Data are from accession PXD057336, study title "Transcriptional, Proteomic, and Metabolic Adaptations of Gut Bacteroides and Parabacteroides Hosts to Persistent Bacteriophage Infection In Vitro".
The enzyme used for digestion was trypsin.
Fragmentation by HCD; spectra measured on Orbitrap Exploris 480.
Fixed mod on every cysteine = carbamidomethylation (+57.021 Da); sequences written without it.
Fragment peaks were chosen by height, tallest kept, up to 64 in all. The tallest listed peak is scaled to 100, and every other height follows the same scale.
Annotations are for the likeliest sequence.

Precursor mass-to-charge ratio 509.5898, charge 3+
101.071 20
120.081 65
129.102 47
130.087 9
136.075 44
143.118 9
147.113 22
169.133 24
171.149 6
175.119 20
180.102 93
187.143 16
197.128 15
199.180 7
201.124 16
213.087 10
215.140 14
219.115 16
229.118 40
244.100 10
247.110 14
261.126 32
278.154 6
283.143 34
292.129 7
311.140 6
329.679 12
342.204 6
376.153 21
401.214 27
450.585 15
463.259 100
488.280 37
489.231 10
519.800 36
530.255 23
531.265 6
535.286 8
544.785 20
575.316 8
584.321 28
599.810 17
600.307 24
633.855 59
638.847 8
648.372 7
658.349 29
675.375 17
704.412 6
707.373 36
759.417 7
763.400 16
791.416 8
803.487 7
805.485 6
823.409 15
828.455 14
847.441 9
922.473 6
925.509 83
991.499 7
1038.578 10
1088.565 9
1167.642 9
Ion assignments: [(147.113, "y1"), (278.154, "y2"), (535.286, "y4"), (648.372, "y5"), (763.400, "y6"), (991.499, "y8"), (1088.565, "y9"), (544.785, "y9++"), (311.140, "b2"), (129.102, "y1-H2O"), (130.087, "y1-NH3"), (261.126, "y2-NH3"), (599.810, "y10-H2O++"), (600.307, "y10-NH3++"), (283.143, "a2"), (342.204, "IDI internal"), (101.071, "Imm-Q"), (120.081, "Imm-F"), (136.075, "Imm-Y")]
Proposed peptide: FYQPDIDIEKMK, 0.99
Modifications: none; Calculated monoisotopic mass: 1525.7487 Da; Mass error: -0.7 ppm; Intensity explained: 29%; Backbone bonds with an ion: 8 of 11; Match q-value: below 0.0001; Precursor neutral mass: 1525.748 Da; Order taken from the database: F1-Y2, D5-I6, E9-K10
Likely co-fragmented peptide: IM[+15.9949]VELPGIKEPER, 3+, precursor 509.61. Ions: y1 175.119, y3 401.214, y4 530.255, y5 658.349, y7 828.455, y8 925.509, y10 1167.642